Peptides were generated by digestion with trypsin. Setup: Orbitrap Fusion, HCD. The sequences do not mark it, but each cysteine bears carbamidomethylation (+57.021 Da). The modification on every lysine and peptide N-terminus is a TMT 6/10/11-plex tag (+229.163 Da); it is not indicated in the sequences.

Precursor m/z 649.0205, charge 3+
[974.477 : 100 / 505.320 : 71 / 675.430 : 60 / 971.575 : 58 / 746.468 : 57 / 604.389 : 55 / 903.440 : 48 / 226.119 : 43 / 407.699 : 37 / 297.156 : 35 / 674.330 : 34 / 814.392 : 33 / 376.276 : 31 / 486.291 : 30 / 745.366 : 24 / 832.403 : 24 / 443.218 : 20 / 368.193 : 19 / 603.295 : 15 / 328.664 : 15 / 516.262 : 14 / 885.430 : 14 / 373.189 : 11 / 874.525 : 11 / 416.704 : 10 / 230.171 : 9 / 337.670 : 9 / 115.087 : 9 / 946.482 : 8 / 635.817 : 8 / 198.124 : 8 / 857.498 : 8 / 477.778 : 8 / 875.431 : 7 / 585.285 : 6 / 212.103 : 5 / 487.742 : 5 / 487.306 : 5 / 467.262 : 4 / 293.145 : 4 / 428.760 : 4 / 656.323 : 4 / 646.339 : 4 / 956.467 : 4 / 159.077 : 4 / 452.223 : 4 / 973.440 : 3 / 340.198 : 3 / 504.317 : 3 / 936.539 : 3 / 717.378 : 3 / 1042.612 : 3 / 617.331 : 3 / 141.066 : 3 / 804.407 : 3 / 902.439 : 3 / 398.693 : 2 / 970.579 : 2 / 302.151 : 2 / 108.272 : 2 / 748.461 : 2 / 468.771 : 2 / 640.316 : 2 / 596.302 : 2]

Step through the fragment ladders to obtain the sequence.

The precursor is at m/z 649.0205, its charge is 3+, and its neutral mass is 1944.040 Da.

y ladder as read from the C-terminus, with water plus a proton (19.018) as the base:
y1 376.276: +357.258 = K(+229.16)
y2 505.320: +129.044 = E
y3 604.389: +99.069 = V
y4 675.430: +71.041 = A
y5 746.468: +71.038 = A
y6 874.525: +128.057 = Q
y7 971.575: +97.050 = P
y8 1042.612: +71.037 = A
From the final y ion to the full peptide (MH+): 902.43 = an open gap

b series from the N-terminal end, starting value H+ (1.007):
b 516.262: +515.255 = an open gap
b 603.295: +87.033 = S
b 674.330: +71.035 = A
b 745.366: +71.036 = A
b 832.403: +87.037 = S
b 903.440: +71.037 = A
b 974.477: +71.037 = A

These singly charged ions give only part of the sequence: <515.255>SAASAAPQAAVEK.

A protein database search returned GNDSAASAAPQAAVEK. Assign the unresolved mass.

Gap 515.255 -> [+229.1629]-GND (515.254)
The peptide's calculated mass is 1944.032 Da.

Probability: 0.99
Identified fragments: 141.066 int SA-H2O; 159.077 int SA; 198.124 int PQ-CO; 226.119 int PQ; 230.171 cleaved tag; 297.156 int APQ; 368.193 int AAPQ; 376.276 y1; 428.760 y6-H2O²⁺; 467.262 int PQAAV; 477.778 y7-NH3²⁺; 486.291 y7²⁺; 487.306 y2-H2O; 505.320 y2; 516.262 b3; 585.285 b4-H2O; 596.302 int PQAAVE; 603.295 b4; 604.389 y3; 646.339 a5; 656.323 b5-H2O; 674.330 b5; 675.430 y4; 717.378 a6; 745.366 b6; 746.468 y5; 804.407 a7; 814.392 b7-H2O; 832.403 b7; 857.498 y6-NH3; 874.525 y6; 885.430 b8-H2O; 903.440 b8; 946.482 a9; 956.467 b9-H2O; 971.575 y7; 974.477 b9; 1042.612 y8